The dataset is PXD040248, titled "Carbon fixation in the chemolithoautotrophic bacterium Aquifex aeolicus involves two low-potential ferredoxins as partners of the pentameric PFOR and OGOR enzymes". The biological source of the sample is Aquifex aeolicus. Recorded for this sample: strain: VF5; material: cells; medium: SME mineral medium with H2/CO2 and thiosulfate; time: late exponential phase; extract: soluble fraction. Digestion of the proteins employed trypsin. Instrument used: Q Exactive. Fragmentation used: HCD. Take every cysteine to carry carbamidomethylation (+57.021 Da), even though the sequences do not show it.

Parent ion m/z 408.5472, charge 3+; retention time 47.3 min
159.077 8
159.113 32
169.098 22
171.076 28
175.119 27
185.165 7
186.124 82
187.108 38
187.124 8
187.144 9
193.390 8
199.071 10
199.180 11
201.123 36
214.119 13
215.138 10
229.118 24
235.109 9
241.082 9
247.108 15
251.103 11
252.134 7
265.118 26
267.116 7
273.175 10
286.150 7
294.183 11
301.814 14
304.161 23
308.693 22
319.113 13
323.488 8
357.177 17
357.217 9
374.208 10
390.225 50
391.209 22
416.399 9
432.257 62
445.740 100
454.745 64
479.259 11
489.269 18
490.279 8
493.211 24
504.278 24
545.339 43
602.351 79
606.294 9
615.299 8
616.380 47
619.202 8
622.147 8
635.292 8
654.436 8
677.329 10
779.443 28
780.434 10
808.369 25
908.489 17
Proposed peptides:
1) ESVEYALKER (prob. 0.99)
PTMs: none | Calculated mass: 1222.6194 Da | Cleavages seen: 8 of 9 | From protein: 1,4-dihydroxy-6-naphtoate synthase (mqnD, O66654) | Location: 199-208 | Species: Aquifex aeolicus
Fragment matches: {"445.740": "y7-H2O++", "454.745": "y7++", "432.257": "y3", "390.225": "y6++", "616.380": "y5", "545.339": "y4", "187.108": "SV internal", "201.123": "VE-CO internal", "159.113": "SV-CO internal", "779.443": "y6", "175.119": "y1", "504.278": "y8++", "229.118": "VE internal", "304.161": "y2", "308.693": "y5++", "169.098": "SV-H2O internal", "908.489": "y7", "199.071": "b2-H2O", "273.175": "y4++", "235.109": "YA internal", "286.150": "y2-H2O"}